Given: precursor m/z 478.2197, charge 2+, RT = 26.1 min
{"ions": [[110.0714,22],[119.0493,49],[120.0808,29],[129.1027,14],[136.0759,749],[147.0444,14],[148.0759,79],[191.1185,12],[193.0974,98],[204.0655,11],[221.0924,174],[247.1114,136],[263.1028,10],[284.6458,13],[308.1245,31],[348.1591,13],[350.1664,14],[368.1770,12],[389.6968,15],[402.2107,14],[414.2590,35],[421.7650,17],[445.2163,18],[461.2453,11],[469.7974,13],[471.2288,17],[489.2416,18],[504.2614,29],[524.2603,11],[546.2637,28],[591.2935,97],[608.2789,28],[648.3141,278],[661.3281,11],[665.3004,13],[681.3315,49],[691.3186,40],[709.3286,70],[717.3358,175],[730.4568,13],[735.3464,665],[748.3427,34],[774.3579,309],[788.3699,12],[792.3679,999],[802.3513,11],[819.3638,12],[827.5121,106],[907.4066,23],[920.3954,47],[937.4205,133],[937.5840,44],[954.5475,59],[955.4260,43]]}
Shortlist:
- YGSGSRTPM (99%)
Modifications: none | Precursor mass error: +2.0 ppm | Explained intensity: 81% | From protein: Transcription elongation factor SPT5 (SUPT5H, O00267) | Residues: 778-786 | Protein's organism: Homo sapiens | Precursor neutral mass: 954.425 Da | Stretches of unproven order: P8-M9
Fragment annotation: 136.0759 = imm(Y) | 193.0974 = a2 | 221.0924 = b2 | 247.1114 = y2 | 308.1245 = b3 | 348.1591 = y3 | 368.1770 = y7(2+) | 402.2107 = int(GSRT) | 504.2614 = y4 | 591.2935 = y5 | 608.2789 = b6 | 648.3141 = y6 | 681.3315 = a7 | 691.3186 = b7-H2O | 709.3286 = b7 | 717.3358 = y7-H2O | 735.3464 = y7 | 774.3579 = y8-H2O | 788.3699 = b8-H2O | 792.3679 = y8 | 955.4260 = parent

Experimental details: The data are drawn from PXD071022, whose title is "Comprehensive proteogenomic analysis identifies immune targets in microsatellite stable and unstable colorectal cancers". Sample origin: Homo sapiens. Sample conditions: material: primary tumor tissue (large intestine); clinical group: colorectal adenocarcinoma; extract: HLA class I peptides (W6/32 immunoprecipitation). Peptides analyzed as is, no protease digest. Note that the instrument was Orbitrap Ascend.